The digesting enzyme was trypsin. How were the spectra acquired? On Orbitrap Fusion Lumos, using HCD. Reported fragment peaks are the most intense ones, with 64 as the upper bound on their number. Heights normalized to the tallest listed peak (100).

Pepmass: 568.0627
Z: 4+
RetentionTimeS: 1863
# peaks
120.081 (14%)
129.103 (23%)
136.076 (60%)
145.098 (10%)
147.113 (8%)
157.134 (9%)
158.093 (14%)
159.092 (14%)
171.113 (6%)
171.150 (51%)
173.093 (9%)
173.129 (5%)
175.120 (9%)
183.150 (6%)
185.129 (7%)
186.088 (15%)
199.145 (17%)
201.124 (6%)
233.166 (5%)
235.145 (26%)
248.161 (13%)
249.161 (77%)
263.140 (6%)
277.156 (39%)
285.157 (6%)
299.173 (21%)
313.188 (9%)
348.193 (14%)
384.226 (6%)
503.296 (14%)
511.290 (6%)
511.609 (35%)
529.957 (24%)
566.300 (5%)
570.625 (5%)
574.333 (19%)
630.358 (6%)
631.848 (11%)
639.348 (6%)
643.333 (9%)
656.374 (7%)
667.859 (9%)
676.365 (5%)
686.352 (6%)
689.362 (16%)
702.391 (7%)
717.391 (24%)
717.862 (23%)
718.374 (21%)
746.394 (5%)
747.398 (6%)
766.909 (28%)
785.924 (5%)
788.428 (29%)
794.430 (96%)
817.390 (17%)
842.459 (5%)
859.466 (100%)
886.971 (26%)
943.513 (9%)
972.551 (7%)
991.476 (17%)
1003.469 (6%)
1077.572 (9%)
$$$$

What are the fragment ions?
175.120 → y1 +R
1077.572 → y9
631.848 → y11++ +GK
689.362 → y12++ +D
529.957 → y14+++ +PI
886.971 → y16++ +GQ
943.513 → y17++ +L
199.145 → b2 +VV
313.188 → b3 +N
384.226 → b4 +A
158.093 → y1-NH3
171.150 → a2
285.157 → int(VNA)
299.173 → int(NAL)
511.290 → int(PIDGK)
136.076 → Imm-Y

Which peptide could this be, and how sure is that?
VVNALGQPIDGKGPIQSEKYR (99%)

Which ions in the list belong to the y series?
y1, y9, y11, y12, y14, y16 and y17.

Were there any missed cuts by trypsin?
The chain stayed uncut after K12 and K19, which makes 2.

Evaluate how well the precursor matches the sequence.
Since the calculated m/z is 568.0629, the error works out to -0.4 ppm.

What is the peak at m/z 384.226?
The peak at m/z 384.226 belongs to b4, i.e. the first 4 residues (VVNA), charge 1+.